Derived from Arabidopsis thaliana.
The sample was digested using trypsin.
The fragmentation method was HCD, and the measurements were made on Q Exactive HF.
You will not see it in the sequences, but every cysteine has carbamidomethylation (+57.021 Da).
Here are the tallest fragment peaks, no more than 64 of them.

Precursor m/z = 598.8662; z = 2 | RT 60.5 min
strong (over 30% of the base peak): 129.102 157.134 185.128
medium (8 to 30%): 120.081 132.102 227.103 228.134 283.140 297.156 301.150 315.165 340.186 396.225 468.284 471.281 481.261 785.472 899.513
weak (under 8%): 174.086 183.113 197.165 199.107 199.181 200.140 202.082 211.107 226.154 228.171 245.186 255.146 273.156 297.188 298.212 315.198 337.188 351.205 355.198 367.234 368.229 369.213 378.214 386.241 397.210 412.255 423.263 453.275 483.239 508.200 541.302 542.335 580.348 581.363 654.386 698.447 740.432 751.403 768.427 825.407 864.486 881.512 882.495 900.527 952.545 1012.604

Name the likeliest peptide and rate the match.
AILNSVKPELL
Confidence: very high

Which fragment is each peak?
132.102 y1, 157.134 a2, 174.086 internal-NS-CO, 185.128 b2, 199.107 internal-PE-CO, 200.140 internal-LN-CO, 202.082 internal-NS, 226.154 internal-KP, 227.103 internal-PE, 228.134 internal-LN, 228.171 internal-VK, 245.186 y2, 283.140 internal-NSV-H2O, 297.156 internal-LNS-H2O, 298.212 b3, 301.150 internal-NSV, 315.165 internal-LNS, 337.188 internal-KPE-H2O, 340.186 internal-PEL, 355.198 internal-KPE, 412.255 b4, 453.275 y4-H2O, 468.284 internal-KPEL, 471.281 y4, 580.348 b6-H2O, 581.363 y5-H2O, 698.447 y6, 785.472 y7, 881.512 y8-H2O, 882.495 y8-NH3, 899.513 y8, 952.545 b9, 1012.604 y9